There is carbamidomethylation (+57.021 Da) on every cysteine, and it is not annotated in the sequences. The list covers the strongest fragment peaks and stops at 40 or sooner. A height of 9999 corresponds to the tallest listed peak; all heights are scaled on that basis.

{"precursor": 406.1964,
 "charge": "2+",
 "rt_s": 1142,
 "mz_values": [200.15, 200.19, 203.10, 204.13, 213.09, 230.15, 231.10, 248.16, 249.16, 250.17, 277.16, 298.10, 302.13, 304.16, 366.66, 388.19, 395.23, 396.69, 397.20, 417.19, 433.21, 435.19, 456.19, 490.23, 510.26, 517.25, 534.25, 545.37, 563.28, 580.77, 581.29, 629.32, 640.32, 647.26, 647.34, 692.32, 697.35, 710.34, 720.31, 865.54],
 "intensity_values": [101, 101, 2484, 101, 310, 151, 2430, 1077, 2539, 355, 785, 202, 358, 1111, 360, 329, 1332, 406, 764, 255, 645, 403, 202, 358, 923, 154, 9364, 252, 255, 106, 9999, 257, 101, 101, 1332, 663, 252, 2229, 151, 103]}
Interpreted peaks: a2 = 203.10, b2-H2O = 213.09, y2-H2O = 230.15, b2 = 231.10, y2 = 248.16, b3 = 302.13, y3 = 395.23, internal ADFT = 435.19, y4 = 510.26, y5-H2O = 563.28, y5 = 581.29, b6-H2O = 647.26, y6-H2O = 692.32, y6 = 710.34
Peptide candidates: {"TEADFTK": "99%"}
Mods: none | Elemental formula: C35H54N8O14 | Calculated monoisotopic mass: 810.3759 Da | Share of listed intensity explained: 52% | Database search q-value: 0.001 | Precursor neutral mass: 810.378 Da | Order not fixed by the main ion series: T6-K7

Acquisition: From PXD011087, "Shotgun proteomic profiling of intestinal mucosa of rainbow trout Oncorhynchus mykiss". The sample was obtained from Oncorhynchus mykiss. Conditions of this sample: material: posterior intestinal mucosa; treatment: mock exposure (sterile tryptic soya broth); time: 3 days post exposure; extract: FASP tryptic digest. Enzyme: trypsin. Instrument for these spectra: TripleTOF 5600.